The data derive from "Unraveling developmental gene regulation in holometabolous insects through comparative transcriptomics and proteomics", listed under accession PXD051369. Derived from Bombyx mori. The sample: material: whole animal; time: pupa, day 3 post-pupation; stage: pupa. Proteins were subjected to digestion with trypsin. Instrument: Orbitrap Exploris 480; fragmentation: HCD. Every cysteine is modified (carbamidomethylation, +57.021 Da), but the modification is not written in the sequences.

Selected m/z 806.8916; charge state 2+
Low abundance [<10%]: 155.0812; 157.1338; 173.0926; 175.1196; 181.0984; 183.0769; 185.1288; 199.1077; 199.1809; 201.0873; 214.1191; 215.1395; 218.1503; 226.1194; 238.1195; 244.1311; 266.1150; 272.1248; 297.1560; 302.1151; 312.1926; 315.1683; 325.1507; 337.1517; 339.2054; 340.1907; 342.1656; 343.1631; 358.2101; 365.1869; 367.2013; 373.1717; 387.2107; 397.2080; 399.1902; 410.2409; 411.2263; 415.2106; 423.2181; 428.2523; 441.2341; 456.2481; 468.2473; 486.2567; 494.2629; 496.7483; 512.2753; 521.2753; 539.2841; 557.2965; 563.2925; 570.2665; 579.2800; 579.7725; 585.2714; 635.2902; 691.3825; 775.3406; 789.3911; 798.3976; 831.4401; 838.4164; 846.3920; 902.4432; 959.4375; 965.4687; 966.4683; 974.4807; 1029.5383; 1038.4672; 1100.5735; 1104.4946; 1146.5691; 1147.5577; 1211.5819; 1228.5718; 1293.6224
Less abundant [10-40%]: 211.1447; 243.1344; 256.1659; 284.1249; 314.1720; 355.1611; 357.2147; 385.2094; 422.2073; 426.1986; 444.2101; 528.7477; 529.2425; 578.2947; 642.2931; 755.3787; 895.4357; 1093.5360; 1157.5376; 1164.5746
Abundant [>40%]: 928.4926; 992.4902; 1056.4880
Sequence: AALEATPGM[Oxidation]IGYGM[Oxidation]AK
Conf.: 0.99
Chemical formula: C69H113N17O23S2
Calculated monoisotopic mass: 1611.7637 Da
Precursor mass error: +3.1 ppm
Backbone bonds with an ion: 11 of 15
Observed mass: 1611.769 Da
Order not shown by the fragments: A1-L3, G8-M9, A15-K16
Explained peaks: 218.1503 -> y2 | 256.1659 -> b3 | 302.1151 -> internal-PGM[Oxidation] | 314.1720 -> internal-ALE | 357.2147 -> a4 | 358.2101 -> y4-CH4SO | 365.1869 -> y3 | 367.2013 -> b4-H2O | 385.2094 -> b4 | 399.1902 -> internal-EATP | 422.2073 -> y4 | 428.2523 -> a5 | 456.2481 -> b5 | 496.7483 -> y10-CH4SO^2 | 521.2753 -> y5-CH4SO | 528.7477 -> y10^2 | 539.2841 -> b6-H2O | 557.2965 -> b6 | 570.2665 -> y11-H2O^2 | 578.2947 -> y6-CH4SO | 585.2714 -> y5 | 635.2902 -> internal-PGM[Oxidation]IGY | 642.2931 -> y6 | 691.3825 -> y7-CH4SO | 755.3787 -> y7 | 838.4164 -> y8-CH4SO | 895.4357 -> y9-CH4SO | 959.4375 -> y9 | 992.4902 -> y10-CH4SO | 1056.4880 -> y10 | 1093.5360 -> y11-CH4SO | 1157.5376 -> y11 | 1164.5746 -> y12-CH4SO | 1228.5718 -> y12 | 1293.6224 -> y13-CH4SO